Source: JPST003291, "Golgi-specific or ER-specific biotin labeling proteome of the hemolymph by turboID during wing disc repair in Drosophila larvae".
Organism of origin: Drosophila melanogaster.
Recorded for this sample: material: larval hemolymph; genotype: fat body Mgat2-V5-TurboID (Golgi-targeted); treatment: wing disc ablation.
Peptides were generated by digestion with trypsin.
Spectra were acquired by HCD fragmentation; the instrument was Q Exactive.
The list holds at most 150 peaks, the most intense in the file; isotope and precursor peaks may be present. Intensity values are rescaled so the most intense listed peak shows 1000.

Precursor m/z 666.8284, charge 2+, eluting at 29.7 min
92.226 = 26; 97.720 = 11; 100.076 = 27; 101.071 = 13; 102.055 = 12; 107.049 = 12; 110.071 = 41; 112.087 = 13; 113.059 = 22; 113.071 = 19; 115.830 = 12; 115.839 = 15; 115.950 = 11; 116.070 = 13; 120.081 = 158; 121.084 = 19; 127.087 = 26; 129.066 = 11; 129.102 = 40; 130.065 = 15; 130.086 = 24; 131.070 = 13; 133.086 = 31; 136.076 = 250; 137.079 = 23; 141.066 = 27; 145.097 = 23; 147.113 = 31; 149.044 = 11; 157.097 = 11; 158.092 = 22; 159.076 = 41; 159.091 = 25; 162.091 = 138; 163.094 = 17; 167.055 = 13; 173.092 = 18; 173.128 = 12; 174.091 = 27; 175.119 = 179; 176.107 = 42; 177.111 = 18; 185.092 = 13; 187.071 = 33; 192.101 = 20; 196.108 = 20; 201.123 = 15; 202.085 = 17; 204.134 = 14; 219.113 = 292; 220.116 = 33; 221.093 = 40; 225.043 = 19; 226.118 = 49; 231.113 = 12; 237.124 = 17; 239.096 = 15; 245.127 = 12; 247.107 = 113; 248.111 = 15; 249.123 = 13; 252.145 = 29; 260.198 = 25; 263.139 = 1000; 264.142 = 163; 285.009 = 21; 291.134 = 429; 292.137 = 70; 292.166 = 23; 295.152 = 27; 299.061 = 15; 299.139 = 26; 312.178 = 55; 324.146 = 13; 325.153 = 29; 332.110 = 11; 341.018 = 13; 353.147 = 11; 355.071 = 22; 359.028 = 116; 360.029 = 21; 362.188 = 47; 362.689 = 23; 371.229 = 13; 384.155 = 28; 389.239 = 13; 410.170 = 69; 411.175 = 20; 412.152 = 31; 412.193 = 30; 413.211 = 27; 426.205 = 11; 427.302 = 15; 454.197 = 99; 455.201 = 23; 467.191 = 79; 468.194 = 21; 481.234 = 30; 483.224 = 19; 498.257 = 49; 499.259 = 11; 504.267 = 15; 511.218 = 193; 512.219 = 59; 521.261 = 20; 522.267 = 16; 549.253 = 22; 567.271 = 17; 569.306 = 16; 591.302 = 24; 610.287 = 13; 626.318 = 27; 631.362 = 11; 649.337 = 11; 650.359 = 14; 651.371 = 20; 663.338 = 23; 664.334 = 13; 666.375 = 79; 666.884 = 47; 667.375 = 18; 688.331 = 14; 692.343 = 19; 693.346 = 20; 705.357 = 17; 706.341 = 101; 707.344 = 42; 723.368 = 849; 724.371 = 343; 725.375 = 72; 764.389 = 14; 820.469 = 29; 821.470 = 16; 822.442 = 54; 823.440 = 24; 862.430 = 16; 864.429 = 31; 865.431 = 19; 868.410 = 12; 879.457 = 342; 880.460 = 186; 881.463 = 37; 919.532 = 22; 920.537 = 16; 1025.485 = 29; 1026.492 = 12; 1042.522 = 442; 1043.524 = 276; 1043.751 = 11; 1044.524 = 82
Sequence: [Delta:H(2)C(2)]-TYYGVPQWHR - fairly confident
Calculated mass: 1331.6411 Da
Precursor error: +0.9 ppm
Share of listed intensity explained: 68%
Bond coverage: 8 of 9
Taxon: Drosophila melanogaster
Measured neutral mass: 1331.642 Da
Peak identities: 263.139 a2, 723.368 y5, 1042.522 y8, 291.134 b2, 724.371 y5 M+1, 879.457 y7, 1043.524 y8 M+1, 136.076 Imm-Y, 511.218 b4, 880.460 y7 M+1, 175.119 y1, 264.142 a2 M+1, 706.341 y5-NH3, 454.197 b3, 1044.524 y8 M+2, 725.375 y5 M+2, 292.137 b2 M+1, 512.219 b4 M+1, 312.178 y2, 822.442 y6, 226.118 int. PQ, 498.257 y3, 362.188 y5²⁺, 707.344 y5-NH3 M+1, 110.071 Imm-H, 221.093 int. YG, 129.102 int. GV-CO, 881.463 y7 M+2, 481.234 y3-NH3, 1025.485 y8-NH3, 384.155 int. YYG, 626.318 y4, 295.152 y2-NH3, 100.076 a1, 159.091 Imm-W, 823.440 y6 M+1, 362.689 y5²⁺ M+1, 137.079 Imm-Y M+1, 455.201 b3 M+1, 549.253 int. PQWH, 158.092 y1-NH3, 483.224 a4, 862.430 y7-NH3, 324.146 int. WH, 101.071 Imm-Q, 610.287 b5, 112.087 Imm-R-NH3, 1026.492 y8-NH3 M+1, 157.097 int. GV, 499.259 y3 M+1, 426.205 a3